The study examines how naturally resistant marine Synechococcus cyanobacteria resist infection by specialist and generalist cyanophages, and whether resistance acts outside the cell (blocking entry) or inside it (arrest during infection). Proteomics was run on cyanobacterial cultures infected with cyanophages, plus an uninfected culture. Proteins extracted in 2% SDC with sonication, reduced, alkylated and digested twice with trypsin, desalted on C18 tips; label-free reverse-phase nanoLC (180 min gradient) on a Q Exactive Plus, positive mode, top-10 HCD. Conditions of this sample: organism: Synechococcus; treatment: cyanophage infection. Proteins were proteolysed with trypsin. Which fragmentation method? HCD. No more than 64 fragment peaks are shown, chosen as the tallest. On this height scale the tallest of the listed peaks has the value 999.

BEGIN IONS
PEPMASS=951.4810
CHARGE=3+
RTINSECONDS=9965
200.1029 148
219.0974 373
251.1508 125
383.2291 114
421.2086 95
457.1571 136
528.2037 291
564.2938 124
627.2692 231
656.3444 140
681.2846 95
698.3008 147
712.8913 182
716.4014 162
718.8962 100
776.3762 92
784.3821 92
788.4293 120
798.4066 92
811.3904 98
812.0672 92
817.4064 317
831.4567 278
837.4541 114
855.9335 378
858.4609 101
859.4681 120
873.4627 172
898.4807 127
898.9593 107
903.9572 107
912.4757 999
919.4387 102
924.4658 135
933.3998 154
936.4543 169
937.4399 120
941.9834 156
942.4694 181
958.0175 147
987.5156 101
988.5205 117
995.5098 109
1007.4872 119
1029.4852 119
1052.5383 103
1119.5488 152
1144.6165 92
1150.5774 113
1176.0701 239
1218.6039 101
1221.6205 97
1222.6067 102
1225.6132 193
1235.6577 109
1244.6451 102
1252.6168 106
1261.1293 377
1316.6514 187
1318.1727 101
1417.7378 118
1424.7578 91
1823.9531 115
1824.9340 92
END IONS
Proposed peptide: LHANQPDAHLTLIGNDLPSNDNVALAE [0.90]
Chemical formula: C122H194N36O43; Mass error: +3.9 ppm; Matched intensity: 43%; Cleavages seen: 12 of 26
Peaks accounted for: 219.10 -> y(2); 251.15 -> b(2); 528.20 -> int. PSNDN; 564.29 -> b(5); 656.34 -> b(12)^2; 712.89 -> b(13)^2; 776.38 -> b(7); 798.41 -> b(15)^2; 855.93 -> b(16)^2; 903.96 -> b(17)-NH3^2; 912.48 -> b(17)^2; 995.51 -> b(19)-H2O^2; 1029.49 -> y(10); 1052.54 -> b(20)-H2O^2; 1176.07 -> b(22)^2; 1225.61 -> b(23)^2; 1252.62 -> b(24)-NH3^2; 1261.13 -> b(24)^2; 1424.76 -> b(13); 1823.95 -> b(17)